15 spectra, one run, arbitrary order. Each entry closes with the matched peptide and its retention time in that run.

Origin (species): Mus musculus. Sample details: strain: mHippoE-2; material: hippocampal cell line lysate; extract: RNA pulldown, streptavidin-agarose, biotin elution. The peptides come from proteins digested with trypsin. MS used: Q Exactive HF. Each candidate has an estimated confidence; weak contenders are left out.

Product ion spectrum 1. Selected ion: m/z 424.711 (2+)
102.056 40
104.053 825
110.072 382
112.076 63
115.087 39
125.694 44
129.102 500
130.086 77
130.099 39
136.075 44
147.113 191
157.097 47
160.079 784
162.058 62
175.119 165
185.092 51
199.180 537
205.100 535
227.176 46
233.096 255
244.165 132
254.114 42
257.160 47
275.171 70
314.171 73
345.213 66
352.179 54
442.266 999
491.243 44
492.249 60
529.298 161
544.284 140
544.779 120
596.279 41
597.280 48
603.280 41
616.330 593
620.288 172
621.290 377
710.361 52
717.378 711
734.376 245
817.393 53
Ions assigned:
y1+ +K	147.11
y3+ +PT	345.21
y4+ +P	442.27
y5+ +S	529.30
y6+ +S	616.33
y7+ +T	717.38
b2+ +MT	233.10
y1-H2O+	129.10
y1-NH3+	130.09
a2+	205.10
internal SP-CO	157.10
internal SP	185.09
Imm-M	104.05
Sequence: MTSSPPTK
P(correct): 99%
Retention time: 23.7 min

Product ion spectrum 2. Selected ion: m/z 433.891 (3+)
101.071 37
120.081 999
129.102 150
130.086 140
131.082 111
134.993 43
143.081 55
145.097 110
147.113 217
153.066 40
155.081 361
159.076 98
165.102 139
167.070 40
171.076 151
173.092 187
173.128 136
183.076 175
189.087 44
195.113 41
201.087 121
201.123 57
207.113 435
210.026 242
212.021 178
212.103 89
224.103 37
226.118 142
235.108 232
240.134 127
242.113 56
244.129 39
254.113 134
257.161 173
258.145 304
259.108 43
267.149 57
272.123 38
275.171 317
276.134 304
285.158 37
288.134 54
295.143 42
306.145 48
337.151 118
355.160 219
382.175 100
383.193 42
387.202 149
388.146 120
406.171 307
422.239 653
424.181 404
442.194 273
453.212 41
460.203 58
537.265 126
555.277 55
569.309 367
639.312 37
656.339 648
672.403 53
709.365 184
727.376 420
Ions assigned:
y1+ +K	147.11
y2+ +Q	275.17
y3+ +F	422.24
y4+ +F	569.31
y4++	285.16
y5+ +S	656.34
y6+ +A	727.38
b2+ +EA	201.09
b3+ +A	272.12
b5+ +TS	460.20
y1-H2O+	129.10
y1-NH3+	130.09
y2-H2O+	257.16
y2-NH3+	258.15
y5-NH3+	639.31
y6-H2O+	709.37
b2-H2O+	183.08
b3-H2O+	254.11
b4-H2O+	355.16
b5-H2O+	442.19
b6-H2O+	555.28
a2+	173.09
a3+	244.13
internal AS-CO	131.08
internal AA	143.08
internal AS	159.08
internal TS-H2O	171.08
internal SL-CO	173.13
internal TS	189.09
internal SL	201.12
internal SF-CO	207.11
internal SF	235.11
internal FF-CO	267.15
internal FQ	276.13
internal ASF-H2O	288.13
internal FF	295.14
internal ASF	306.15
internal SFF	382.18
internal ASFF	453.21
Imm-Q	101.07
Imm-F	120.08
Sequence: EAATSLASFFQK
P(correct): 99%
Retention time: 72.5 min

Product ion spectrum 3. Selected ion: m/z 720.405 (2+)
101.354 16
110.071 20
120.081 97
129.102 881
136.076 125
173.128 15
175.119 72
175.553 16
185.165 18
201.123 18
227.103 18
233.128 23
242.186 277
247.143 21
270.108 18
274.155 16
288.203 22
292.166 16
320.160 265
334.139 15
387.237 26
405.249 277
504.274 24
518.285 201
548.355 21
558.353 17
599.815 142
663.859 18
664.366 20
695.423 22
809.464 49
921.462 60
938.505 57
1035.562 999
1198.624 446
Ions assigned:
y1+ +R	175.12
y2+ +L	288.20
y4+ +FL	548.36
y5+ +F	695.42
y6+ +N	809.46
y7+ +E	938.51
y8+ +P	1035.56
y8++	518.29
y9+ +Y	1198.62
y9++	599.82
y10++ +K	663.86
b2+ +IK	242.19
b3+ +Y	405.25
b3-H2O+	387.24
internal PE	227.10
internal KY	292.17
Imm-F	120.08
Imm-Y	136.08
y10++ M+1	664.37
Sequence: IKYPENFFLLR
P(correct): 99%
Retention time: 76.8 min

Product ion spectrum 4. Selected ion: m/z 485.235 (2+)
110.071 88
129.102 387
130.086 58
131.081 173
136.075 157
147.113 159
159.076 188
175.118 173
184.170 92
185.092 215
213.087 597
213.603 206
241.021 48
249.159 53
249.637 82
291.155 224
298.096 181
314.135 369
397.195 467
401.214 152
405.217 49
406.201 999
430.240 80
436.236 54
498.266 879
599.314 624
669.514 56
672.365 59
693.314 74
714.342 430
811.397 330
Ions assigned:
y1+ +R	175.12
y3+ +PE	401.21
y4+ +P	498.27
y4++	249.64
y5+ +T	599.31
y6+ +D	714.34
y7+ +P	811.40
y7++	406.20
b2+ +AS	159.08
y5-H2O++	291.16
y7-H2O++	397.20
a2+	131.08
internal SP	185.09
internal PD	213.09
internal PDT	314.14
Sequence: ASPDTPPER
P(correct): 99%
Retention time: 24.8 min

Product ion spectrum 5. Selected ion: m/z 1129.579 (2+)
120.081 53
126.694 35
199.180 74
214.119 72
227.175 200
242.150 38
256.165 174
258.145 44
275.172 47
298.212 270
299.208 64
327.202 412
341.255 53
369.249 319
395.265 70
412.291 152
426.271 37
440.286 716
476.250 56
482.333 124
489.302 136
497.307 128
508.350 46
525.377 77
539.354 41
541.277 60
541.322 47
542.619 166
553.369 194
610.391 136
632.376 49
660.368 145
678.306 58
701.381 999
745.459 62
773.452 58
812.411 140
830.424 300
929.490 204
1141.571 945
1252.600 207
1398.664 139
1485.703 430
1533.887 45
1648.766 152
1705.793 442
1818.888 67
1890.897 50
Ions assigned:
y2+ +QK	275.17
y4+ +TL	489.30
y6+ +PD	701.38
y7+ +E	830.42
y8+ +V	929.49
y10+ +PD	1141.57
y12+ +EQ	1398.66
y13+ +S	1485.70
y14+ +Y	1648.77
y15+ +G	1705.79
b2+ +LL	227.18
b3+ +A	298.21
b4+ +A	369.25
b5+ +A	440.29
b6+ +L	553.37
b7+ +G	610.39
b8+ +Y	773.45
y2-NH3+	258.15
y7-H2O+	812.41
y11-NH3+	1252.60
a2+	199.18
a4+	341.26
a5+	412.29
a6+	525.38
a8+	745.46
internal AAA	214.12
internal LQ	242.15
internal LAA	256.17
internal LAAA	327.20
Sequence: LLAAALGYSEQPDVEPDTLQK
P(correct): 99%
Retention time: 68.7 min

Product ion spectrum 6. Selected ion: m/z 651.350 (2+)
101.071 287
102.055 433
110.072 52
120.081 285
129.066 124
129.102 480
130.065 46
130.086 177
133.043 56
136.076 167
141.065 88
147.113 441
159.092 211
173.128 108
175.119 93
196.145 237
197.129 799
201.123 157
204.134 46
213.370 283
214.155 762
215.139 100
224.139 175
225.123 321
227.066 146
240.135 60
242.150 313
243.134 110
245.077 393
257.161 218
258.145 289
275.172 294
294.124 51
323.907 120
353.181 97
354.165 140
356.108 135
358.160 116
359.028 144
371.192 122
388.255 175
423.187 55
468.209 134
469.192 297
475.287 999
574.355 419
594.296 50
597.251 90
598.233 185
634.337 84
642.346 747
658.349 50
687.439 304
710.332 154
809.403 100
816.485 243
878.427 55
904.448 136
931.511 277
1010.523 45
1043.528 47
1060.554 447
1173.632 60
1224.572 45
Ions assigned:
y1+ +K	147.11
y2+ +Q	275.17
y3+ +L	388.26
y4+ +S	475.29
y5+ +V	574.36
y6+ +L	687.44
y7+ +E	816.49
y8+ +D	931.51
y9+ +E	1060.55
y10+ +L	1173.63
b2+ +QL	242.15
b3+ +E	371.19
y1-H2O+	129.10
y1-NH3+	130.09
y2-H2O+	257.16
y2-NH3+	258.15
y9-NH3+	1043.53
b2-H2O+	224.14
b2-NH3+	225.12
b3-H2O+	353.18
b3-NH3+	354.17
b4-H2O+	468.21
b4-NH3+	469.19
b5-H2O+	597.25
b5-NH3+	598.23
b6-H2O+	710.33
b7-H2O+	809.40
a1+	101.07
a2+	214.16
precursor-H2O++	642.35
internal SL-CO	173.13
internal SL	201.12
internal LE-CO	215.14
internal ED-H2O	227.07
internal LE	243.13
internal ED	245.08
internal LED	358.16
Imm-E	102.06
Sequence: QLEDELVSLQK
P(correct): 99%
Retention time: 58.4 min

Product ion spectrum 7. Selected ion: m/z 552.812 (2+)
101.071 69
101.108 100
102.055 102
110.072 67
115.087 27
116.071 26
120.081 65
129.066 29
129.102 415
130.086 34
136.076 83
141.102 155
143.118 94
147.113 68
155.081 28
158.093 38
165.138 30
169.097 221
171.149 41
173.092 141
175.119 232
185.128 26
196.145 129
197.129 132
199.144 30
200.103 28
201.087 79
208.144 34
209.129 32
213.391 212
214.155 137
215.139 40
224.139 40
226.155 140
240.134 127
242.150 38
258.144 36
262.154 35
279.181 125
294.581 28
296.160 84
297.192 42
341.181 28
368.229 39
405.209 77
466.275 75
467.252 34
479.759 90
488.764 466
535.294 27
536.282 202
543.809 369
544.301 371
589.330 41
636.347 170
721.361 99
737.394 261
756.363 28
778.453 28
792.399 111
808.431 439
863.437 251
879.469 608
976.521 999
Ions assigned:
y1+ +R	175.12
y6+	636.35
y7+ +T	737.39
y8+ +A	808.43
y9+ +A	879.47
y10+ +P	976.52
y10++	488.76
b2+ +KP	226.16
b3+ +A	297.19
b4+ +A	368.23
y1-NH3+	158.09
y10-H2O++	479.76
b2-H2O+	208.14
b2-NH3+	209.13
b3-H2O+	279.18
a1+	101.11
precursor-H2O++	543.81
precursor-NH3++	544.30
internal PA-CO	141.10
internal AT-H2O	155.08
internal PA	169.10
internal AT	173.09
internal PAA	240.13
internal PAAT	341.18
Imm-F	120.08
Sequence: KPAATGTFGVR
P(correct): 99%
Retention time: 32.6 min

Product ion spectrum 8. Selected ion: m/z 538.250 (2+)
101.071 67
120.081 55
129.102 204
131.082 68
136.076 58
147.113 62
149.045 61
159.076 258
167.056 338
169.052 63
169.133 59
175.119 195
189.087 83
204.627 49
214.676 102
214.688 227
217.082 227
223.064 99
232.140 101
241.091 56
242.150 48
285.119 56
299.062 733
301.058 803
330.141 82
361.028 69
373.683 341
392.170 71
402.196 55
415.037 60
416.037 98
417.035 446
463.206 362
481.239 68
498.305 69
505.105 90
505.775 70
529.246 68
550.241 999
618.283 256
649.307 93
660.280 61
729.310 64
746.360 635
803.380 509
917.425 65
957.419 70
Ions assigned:
y1+ +R	175.12
y2+ +G	232.14
y3+ +C[+57.0215]	392.17
y4+ +A	463.21
y5+ +S	550.24
y6+ +V	649.31
y7+ +P	746.36
y7++	373.68
y8+ +G	803.38
y8++	402.20
y9+ +N	917.43
b2+ +TG	159.08
b4+ +NG	330.14
y10-NH3+	957.42
a2+	131.08
precursor-H2O++	529.25
Sequence: TGNGPVSAC[+57.0215]GR
P(correct): 99%
Retention time: 25.1 min

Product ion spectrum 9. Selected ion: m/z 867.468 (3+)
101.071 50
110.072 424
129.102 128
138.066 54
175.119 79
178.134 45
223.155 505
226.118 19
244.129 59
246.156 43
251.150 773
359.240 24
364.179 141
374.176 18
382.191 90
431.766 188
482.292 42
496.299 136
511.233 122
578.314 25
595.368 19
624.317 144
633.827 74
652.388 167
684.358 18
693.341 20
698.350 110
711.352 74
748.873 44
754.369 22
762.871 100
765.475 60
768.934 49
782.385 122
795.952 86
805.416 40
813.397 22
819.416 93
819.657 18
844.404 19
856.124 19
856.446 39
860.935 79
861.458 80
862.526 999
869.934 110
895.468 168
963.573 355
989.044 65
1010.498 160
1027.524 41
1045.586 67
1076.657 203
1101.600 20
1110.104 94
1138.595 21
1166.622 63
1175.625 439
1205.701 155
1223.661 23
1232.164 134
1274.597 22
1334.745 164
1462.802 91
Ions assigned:
y1+ +R	175.12
y2+ +A	246.16
y3+ +L	359.24
y4+ +H	496.30
y5+ +V	595.37
y6+ +G	652.39
y7+ +L	765.48
y8+ +P	862.53
y8++	431.77
y9+ +T	963.57
y9++	482.29
y10+ +L	1076.66
y11+ +E	1205.70
y12+ +E	1334.75
y13+ +Q	1462.80
y14++ +K	795.95
y18++	989.04
y19++ +L	1045.59
y20++ +E	1110.10
y21++ +M	1175.63
y22++ +L	1232.16
b2+ +HL	251.15
b3+ +M	382.19
b4+ +E	511.23
b5+ +L	624.32
b6+ +S	711.35
b7+ +A	782.39
b8+ +L	895.47
b9+ +D	1010.50
b10+ +K	1138.60
b11++ +Q	633.83
b12++ +E	698.35
b13++ +E	762.87
b14++ +L	819.42
b15++ +T	869.93
y20-NH3++	1101.60
y21-H2O++	1166.62
y22-NH3++	1223.66
b3-H2O+	364.18
b6-H2O+	693.34
b15-H2O++	860.94
a2+	223.16
precursor-H2O+++	861.46
internal DK	244.13
internal LME	374.18
Imm-Q	101.07
Imm-H	110.07
Sequence: HLMELSALDKQEELTPLGVHLAR
P(correct): 99%
Retention time: 73.3 min

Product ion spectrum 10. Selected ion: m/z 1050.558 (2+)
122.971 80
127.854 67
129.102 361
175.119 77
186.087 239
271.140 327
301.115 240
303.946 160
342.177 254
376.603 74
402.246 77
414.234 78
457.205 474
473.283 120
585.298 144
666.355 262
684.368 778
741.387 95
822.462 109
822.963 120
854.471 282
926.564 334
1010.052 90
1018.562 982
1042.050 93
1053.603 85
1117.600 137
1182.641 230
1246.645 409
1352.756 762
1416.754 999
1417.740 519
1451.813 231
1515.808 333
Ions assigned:
y1+ +R	175.12
y3+ +NL	402.25
y4+ +A	473.28
y10+	1117.60
y11+ +E	1246.65
y13+ +GI	1416.75
y14+ +V	1515.81
y15++ +K	822.46
b3+ +GVN	271.14
b4+ +A	342.18
b5+ +D	457.21
b6+ +K	585.30
b7+ +V	684.37
b8+ +G	741.39
b9+ +I	854.47
y10-CH4SO+	1053.60
y11-CH4SO+	1182.64
y13-CH4SO+	1352.76
y14-CH4SO+	1451.81
b7-H2O+	666.36
a2+	129.10
precursor-CH4SO++	1018.56
precursor-NH3++	1042.05
internal NA	186.09
internal NAD	301.12
internal ADKV	414.23
y15++ M+1	822.96
Sequence: GVNADKVGIEAAEM[+15.9949]LLANLR
P(correct): 99%
Retention time: 96.7 min

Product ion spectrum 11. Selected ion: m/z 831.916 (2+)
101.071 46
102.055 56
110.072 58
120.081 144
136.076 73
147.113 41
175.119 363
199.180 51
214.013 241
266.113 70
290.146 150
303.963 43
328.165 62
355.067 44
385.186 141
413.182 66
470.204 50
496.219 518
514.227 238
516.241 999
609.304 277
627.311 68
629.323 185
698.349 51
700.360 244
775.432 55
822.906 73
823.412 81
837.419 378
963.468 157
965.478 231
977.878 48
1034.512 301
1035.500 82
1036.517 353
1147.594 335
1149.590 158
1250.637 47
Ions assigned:
y1+ +R	175.12
y2+ +D	290.15
y4+ +PE	516.24
y5+ +L	629.32
y6+ +A	700.36
y7+ +H	837.42
y8+ +Q	965.48
y9+ +A	1036.52
y10+ +L	1149.59
y11+ +T	1250.64
b3+ +[-17.0265]-QGP	266.11
b4+ +F	413.18
b5+ +T	514.23
b6+ +L	627.31
b7+ +A	698.35
b9+ +QH	963.47
b10+ +A	1034.51
b11+ +L	1147.59
b5-H2O+	496.22
b6-H2O+	609.30
a4+	385.19
precursor-H2O++	822.91
Imm-Q	101.07
Imm-E	102.06
Imm-H	110.07
Imm-F	120.08
precursor-H2O++ M+1	823.41
Sequence: [-17.0265]-QGPFTLAQHALPEDR
P(correct): 99%
Retention time: 73.8 min

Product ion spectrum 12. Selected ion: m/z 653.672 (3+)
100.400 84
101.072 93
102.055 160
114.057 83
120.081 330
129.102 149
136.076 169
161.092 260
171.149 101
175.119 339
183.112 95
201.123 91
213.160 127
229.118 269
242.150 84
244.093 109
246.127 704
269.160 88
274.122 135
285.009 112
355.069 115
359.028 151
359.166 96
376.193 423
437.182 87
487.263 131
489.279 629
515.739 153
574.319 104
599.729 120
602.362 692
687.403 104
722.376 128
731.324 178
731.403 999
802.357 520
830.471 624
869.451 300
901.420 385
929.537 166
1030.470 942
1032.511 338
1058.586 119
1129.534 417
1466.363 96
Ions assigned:
y1+ +R	175.12
y3+ +NS	376.19
y4+ +L	489.28
y5+ +L	602.36
y6+ +E	731.40
y7+ +V	830.47
y8+ +V	929.54
y9+ +E	1058.59
b7+	731.32
b8+ +A	802.36
b9+ +V	901.42
b10+ +E	1030.47
b10++	515.74
b11+ +V	1129.53
y3-NH3+	359.17
internal VE-CO	201.12
internal VE	229.12
Imm-E	102.06
Sequence: KGSVDEDAVEVVELLNSR
P(correct): 99%
Retention time: 81.5 min

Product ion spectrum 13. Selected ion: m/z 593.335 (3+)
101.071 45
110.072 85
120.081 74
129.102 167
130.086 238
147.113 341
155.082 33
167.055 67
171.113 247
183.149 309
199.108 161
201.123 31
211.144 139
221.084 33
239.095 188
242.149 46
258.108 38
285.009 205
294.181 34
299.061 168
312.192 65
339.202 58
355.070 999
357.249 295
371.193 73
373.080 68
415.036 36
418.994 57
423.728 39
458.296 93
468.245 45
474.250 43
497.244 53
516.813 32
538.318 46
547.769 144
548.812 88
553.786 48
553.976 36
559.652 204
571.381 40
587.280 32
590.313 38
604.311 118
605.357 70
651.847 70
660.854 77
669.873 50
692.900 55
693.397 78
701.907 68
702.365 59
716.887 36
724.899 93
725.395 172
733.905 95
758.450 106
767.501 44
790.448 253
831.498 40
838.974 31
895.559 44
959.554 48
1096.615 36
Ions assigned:
y1+ +K	147.11
y3+ +PI	357.25
y4+ +T	458.30
y5+ +L	571.38
y7+ +M[+15.9949]I	831.50
y8+ +Q	959.55
y9+ +H	1096.62
y9++	548.81
y10++ +L	605.36
y11++ +E	669.87
y12++ +Q	733.91
y13++ +L	790.45
y14++ +P	838.97
y14+++	559.65
b2+ +TP	199.11
b3+ +L	312.19
b8++	474.25
b9++ +M[+15.9949]	547.77
b10++ +I	604.31
b11++ +L	660.85
y1-H2O+	129.10
y1-NH3+	130.09
y7-CH4SO+	767.50
y8-CH4SO+	895.56
y9-CH4SO++	516.81
y12-CH4SO++	701.91
y12-H2O++	724.90
y12-NH3++	725.40
y13-CH4SO++	758.45
b3-H2O+	294.18
b11-H2O++	651.85
b12-H2O++	702.37
a2+	171.11
internal PL-CO	183.15
internal PL	211.14
internal LQ	242.15
internal QE	258.11
internal PLQ	339.20
internal LQE	371.19
internal PLQE	468.25
Imm-Q	101.07
Imm-H	110.07
Sequence: TPLQELHQM[+15.9949]ILTPIK
P(correct): 99%
Retention time: 67.6 min

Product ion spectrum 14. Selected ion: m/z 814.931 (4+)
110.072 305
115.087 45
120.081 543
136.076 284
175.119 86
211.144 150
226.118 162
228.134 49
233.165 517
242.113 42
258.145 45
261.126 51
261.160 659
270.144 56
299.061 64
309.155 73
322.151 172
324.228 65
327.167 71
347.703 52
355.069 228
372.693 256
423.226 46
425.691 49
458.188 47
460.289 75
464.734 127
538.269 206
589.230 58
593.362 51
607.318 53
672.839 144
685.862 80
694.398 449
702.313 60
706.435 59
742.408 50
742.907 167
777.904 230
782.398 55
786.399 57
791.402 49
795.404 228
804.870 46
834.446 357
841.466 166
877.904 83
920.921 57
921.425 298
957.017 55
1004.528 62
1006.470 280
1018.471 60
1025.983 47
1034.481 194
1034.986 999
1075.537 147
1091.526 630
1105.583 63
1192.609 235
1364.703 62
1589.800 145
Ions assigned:
y1+ +R	175.12
y4+ +TAI	460.29
y6+ +PH	694.40
y6++	347.70
y7+ +F	841.47
y8+ +Y	1004.53
y9+ +T	1105.58
y10+ +S	1192.61
y12+ +TA	1364.70
y14+ +PQ	1589.80
y14++	795.40
y17++ +PIL	957.02
b3+ +SPH	322.15
b8+	791.40
b9++ +H	464.73
b10+ +F	1075.54
b10++	538.27
b13++ +PAT	672.84
b15++ +PI	777.90
b16++ +L	834.45
y14-H2O++	786.40
internal PI	211.14
internal PQ	226.12
internal PAT	270.14
internal PQT-H2O	309.16
internal PIL	324.23
internal PQT	327.17
internal PATPIL	593.36
internal PTSALH	607.32
Imm-H	110.07
Imm-F	120.08
Imm-Y	136.08
Sequence: SPHPTSALHFPATPILPQTASTYFPHTAIR
P(correct): 99%
Retention time: 79.4 min

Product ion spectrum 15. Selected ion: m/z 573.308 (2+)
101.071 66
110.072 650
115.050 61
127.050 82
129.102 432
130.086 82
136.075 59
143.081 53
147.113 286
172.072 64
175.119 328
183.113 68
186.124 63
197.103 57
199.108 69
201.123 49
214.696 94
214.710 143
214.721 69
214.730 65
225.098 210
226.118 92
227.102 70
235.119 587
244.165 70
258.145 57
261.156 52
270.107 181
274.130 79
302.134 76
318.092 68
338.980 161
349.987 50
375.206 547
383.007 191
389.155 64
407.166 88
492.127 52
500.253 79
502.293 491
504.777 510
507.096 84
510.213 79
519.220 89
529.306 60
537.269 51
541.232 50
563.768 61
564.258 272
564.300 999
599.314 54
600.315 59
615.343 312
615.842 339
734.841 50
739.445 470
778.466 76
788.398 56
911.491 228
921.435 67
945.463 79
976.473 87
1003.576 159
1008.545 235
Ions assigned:
y1+ +K	147.11
y2+ +P	244.17
y6+	739.45
y8+ +GD	911.49
y9+ +P	1008.55
y9++	504.78
b2+ +HP	235.12
b4+ +GD	407.17
b9++	500.25
y1-H2O+	129.10
y1-NH3+	130.09
b3-H2O+	274.13
b4-H2O+	389.16
precursor-H2O++	564.30
internal PE-CO	199.11
internal PE	227.10
internal PGD	270.11
Imm-H	110.07
Sequence: HPGDPERLPK
P(correct): 99%
Retention time: 26.9 min